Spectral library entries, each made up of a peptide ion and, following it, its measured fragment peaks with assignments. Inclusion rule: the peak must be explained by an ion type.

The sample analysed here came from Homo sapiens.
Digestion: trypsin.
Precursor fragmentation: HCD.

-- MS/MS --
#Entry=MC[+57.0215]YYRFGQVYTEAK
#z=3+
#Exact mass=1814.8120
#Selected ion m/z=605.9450
M/Z,Int.,assignment
129.103,270,y(1)-H2O+
130.087,94,y(1)-NH3+
136.076,385,imm. Y
147.113,311,y(1)+
200.140,62,y(2)-H2O+
218.150,436,y(2)+
264.084,97,a(2)+
292.078,337,b(2)+
329.182,100,y(3)-H2O+
448.241,179,y(4)+
611.304,236,y(5)+
681.348,361,y(11)++
710.373,107,y(6)+
754.373,73,y(12)-NH3++
762.877,999,y(12)++
842.893,855,y(13)++
1106.462,70,b(8)+
Match probability: 0.99

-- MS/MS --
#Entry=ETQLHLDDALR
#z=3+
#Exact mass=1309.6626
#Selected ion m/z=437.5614
M/Z,Int.,assignment
101.071,352,imm. Q
102.055,173,a(1)+
110.071,781,imm. H
158.092,93,y(1)-NH3+
175.119,531,y(1)+
203.102,77,a(2)+
212.103,106,internal TQ-H2O
213.087,278,b(2)-H2O+
223.155,234,internal LH-CO
230.113,128,internal TQ
251.150,548,internal LH
288.202,277,y(2)+
341.145,100,b(3)-H2O+
359.239,544,y(3)+
411.216,73,y(7)-H2O++
420.221,999,y(7)++
474.266,430,y(4)+
476.763,250,y(8)++
531.787,146,y(9)-H2O++
532.280,696,y(9)-NH3++
589.293,636,y(5)+
702.377,712,y(6)+
839.435,181,y(7)+
Match probability: 0.99

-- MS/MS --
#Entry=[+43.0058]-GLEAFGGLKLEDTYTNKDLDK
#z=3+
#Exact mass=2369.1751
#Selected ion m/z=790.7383
M/Z,Int.,assignment
120.081,216,imm. F
129.102,757,y(1)-H2O+
130.086,122,y(1)-NH3+
136.076,289,imm. Y
143.118,246,internal GL-CO
147.113,206,y(1)+
171.113,200,internal GL
173.092,63,internal EA-CO
186.124,212,a(2)+
201.087,90,internal EA
214.119,718,b(2)+
215.139,98,internal LE-CO
242.187,98,internal LK
243.134,232,internal LE
262.119,161,internal FGG
262.140,205,y(2)+
314.171,100,internal LEA
315.165,57,a(3)+
333.156,58,internal AFGG
343.161,999,b(3)+
375.204,114,internal FGGL
375.225,217,y(3)+
414.199,350,b(4)+
490.251,249,y(4)+
618.346,130,y(5)+
732.391,156,y(6)+
833.438,261,y(7)+
905.466,150,y(16)++
905.967,235,y(16)++ isotope
979.000,170,y(17)++
979.501,226,y(17)++ isotope
996.501,104,y(8)+
1014.519,134,y(18)++
1015.021,186,y(18)++ isotope
1079.040,58,y(19)++
1079.542,115,y(9)-H2O+
1097.543,135,y(9)+
1212.577,126,y(10)+
1341.618,171,y(11)+
1454.703,153,y(12)+
1455.706,161,y(12)+ isotope
1582.795,54,y(13)+
Match probability: 0.99